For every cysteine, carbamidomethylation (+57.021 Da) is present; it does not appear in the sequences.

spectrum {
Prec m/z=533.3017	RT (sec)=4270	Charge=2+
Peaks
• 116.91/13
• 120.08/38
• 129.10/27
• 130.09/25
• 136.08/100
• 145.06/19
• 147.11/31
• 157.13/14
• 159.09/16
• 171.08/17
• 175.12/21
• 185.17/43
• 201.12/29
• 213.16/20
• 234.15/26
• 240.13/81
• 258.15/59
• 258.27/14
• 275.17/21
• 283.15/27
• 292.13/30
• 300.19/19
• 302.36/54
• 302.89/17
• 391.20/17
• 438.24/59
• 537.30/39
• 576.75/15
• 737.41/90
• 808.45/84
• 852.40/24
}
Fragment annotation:
mz,ion
147.11,y1
275.17,y2
438.24,y3
537.30,y4
737.41,y6
808.45,y7
145.06,b2
258.15,b3
129.10,y1-H2O
130.09,y1-NH3
240.13,b3-H2O
185.17,int LV-CO
201.12,int SL
213.16,int LV
292.13,int YQ
300.19,int SLV
136.08,Imm-Y
Candidate sequences:
1. GSLASLVYQK, 0.99
Calculated monoisotopic mass: 1064.5866 Da
Precursor mass error: +2.1 ppm
Share of listed intensity explained: 71%
Backbone bonds with an ion: 7 of 9
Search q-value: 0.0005
Protein match: Bile pigment transporter 1 (BPT1, P14772)
Species: Saccharomyces cerevisiae
Precursor neutral mass: 1064.589 Da
Residues whose order the peaks leave open: G1-S2, S5-L6

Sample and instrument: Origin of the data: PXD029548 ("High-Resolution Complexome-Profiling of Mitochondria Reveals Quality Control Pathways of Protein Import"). The sample analysed here came from Saccharomyces cerevisiae. Recorded for this sample: material: isolated mitochondria; extract: digitonin-solubilised protein complexes, blue native gel slice; fraction: gel slice 113. The peptides come from proteins digested with trypsin. Analysis was carried out on Orbitrap Exploris 480.